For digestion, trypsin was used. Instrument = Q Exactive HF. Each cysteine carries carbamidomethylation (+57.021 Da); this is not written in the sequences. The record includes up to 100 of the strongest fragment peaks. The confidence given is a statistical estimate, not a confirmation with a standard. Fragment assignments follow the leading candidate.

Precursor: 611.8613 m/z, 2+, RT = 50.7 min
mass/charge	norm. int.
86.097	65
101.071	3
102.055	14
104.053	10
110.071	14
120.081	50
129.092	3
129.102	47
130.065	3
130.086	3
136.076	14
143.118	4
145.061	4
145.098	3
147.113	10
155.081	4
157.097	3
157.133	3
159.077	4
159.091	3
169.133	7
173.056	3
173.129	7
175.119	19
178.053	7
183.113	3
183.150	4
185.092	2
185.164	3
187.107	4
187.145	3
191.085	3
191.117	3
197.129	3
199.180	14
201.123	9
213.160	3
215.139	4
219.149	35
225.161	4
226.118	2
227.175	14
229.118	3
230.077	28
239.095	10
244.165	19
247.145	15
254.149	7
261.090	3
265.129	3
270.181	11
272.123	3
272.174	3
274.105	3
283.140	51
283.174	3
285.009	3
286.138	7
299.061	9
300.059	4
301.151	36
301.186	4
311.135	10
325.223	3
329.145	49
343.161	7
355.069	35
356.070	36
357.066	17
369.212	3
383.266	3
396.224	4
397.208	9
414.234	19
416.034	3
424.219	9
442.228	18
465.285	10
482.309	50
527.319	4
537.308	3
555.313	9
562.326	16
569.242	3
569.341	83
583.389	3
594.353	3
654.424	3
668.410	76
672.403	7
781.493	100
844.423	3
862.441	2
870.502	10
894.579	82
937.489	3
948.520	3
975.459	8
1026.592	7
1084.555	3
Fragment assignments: 175.119 (y1 +R) | 482.309 (y4 +PPL) | 569.341 (y5 +S) | 668.410 (y6 +V) | 781.493 (y7 +L) | 894.579 (y8 +I) | 173.056 (b2 +GD) | 230.077 (b3 +G) | 329.145 (b4 +V) | 442.228 (b5 +I) | 555.313 (b6 +L) | 465.285 (y4-NH3) | 311.135 (b4-H2O) | 424.219 (b5-H2O) | 537.308 (b6-H2O) | 145.061 (a2) | 301.151 (a4) | 414.234 (a5) | 527.319 (a6) | 129.102 (internal-GV-CO) | 157.097 (internal-GV) | 185.092 (internal-SP) | 185.164 (internal-VI-CO) | 187.107 (internal-VS) | 199.180 (internal-IL-CO) | 213.160 (internal-VI) | 227.175 (internal-IL) | 270.181 (internal-GVI) | 272.123 (internal-DGV) | 383.266 (internal-GVIL) | 86.097 (L/I immonium)
Best hit: GDGVILVSPPLR (confidence 0.99)
Chemical formula: C55H95N15O16
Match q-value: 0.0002
Observed mass: 1221.708 Da
Residues the ladder does not order: G1-D2, P9-L11